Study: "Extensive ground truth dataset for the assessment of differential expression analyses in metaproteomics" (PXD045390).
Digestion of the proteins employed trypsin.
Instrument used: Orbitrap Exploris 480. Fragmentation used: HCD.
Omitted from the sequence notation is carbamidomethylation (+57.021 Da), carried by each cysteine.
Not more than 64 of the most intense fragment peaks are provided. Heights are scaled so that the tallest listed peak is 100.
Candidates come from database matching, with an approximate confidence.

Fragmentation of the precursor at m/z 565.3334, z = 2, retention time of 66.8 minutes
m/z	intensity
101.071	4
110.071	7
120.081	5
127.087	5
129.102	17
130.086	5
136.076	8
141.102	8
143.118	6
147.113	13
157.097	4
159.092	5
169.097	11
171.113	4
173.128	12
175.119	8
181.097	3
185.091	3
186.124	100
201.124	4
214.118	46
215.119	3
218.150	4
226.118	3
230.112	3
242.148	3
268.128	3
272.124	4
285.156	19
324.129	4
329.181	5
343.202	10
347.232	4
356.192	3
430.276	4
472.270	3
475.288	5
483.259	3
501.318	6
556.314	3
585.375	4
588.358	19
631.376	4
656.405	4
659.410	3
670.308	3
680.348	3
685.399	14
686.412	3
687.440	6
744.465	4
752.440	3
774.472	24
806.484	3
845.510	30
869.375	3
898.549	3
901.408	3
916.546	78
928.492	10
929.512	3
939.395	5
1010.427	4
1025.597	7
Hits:
- NVAASVIQTVK (prob. 0.99)
Intensity explained: 65%; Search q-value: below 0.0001; Neutral mass: 1128.652 Da; Order taken from the database: N1-V2, V6-I7, T9-V10
Peak assignments: immonium Q at 101.071 | y1-H2O at 129.102 | y1-NH3 at 130.086 | VA-CO internal at 143.118 | y1 at 147.113 | VA internal at 171.113 | TV-CO internal at 173.128 | a2 at 186.124 | TV internal at 201.124 | b2 at 214.118 | b2 13C at 215.119 | QT internal at 230.112 | IQ internal at 242.148 | b3-NH3 at 268.128 | b3 at 285.156 | QTV internal at 329.181 | y3 at 347.232 | b4 at 356.192 | y4 at 475.288 | y6 at 687.440 | y7 at 774.472 | y8 at 845.510 | y9 at 916.546
Another precursor seems to contribute: WDGHVTGADAPSAAALR (3+), giving y1 at 175.119 | y4 at 430.276 | y5 at 501.318 | y7 at 685.399 | b9 at 939.395 | b10 at 1010.427